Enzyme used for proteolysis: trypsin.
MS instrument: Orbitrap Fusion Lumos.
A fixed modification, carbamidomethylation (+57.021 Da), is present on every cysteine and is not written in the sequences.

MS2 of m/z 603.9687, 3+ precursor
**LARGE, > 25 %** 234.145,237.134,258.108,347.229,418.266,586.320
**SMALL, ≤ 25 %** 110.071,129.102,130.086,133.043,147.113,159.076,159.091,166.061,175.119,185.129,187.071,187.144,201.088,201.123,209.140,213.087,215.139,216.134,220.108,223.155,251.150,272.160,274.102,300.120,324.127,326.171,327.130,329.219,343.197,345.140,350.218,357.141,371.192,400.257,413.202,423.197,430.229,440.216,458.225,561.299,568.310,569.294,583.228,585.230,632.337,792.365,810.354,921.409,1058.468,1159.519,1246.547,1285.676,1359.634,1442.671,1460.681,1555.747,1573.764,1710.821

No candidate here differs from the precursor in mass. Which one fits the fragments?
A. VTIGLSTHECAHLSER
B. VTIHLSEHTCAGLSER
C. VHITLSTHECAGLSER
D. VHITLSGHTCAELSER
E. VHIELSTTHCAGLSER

C
Matching the b and y ions to the spectrum gives 3 for A, 9 for B, 14 for C, 9 for D and 9 for E.

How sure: 0.99
Peak labels: y1 at 175.119, y5 at 561.299, y6 at 632.337, y7 at 792.365, y8 at 921.409, y9 at 1058.468, y10 at 1159.519, y11 at 1246.547, y12 at 1359.634, y13 at 1460.681, y14 at 1573.764, y15 at 1710.821, b2 at 237.134, b3 at 350.218, y13-18 at 1442.671, y14-18 at 1555.747, a2 at 209.140, imm H at 110.071, imm C(cam) at 133.043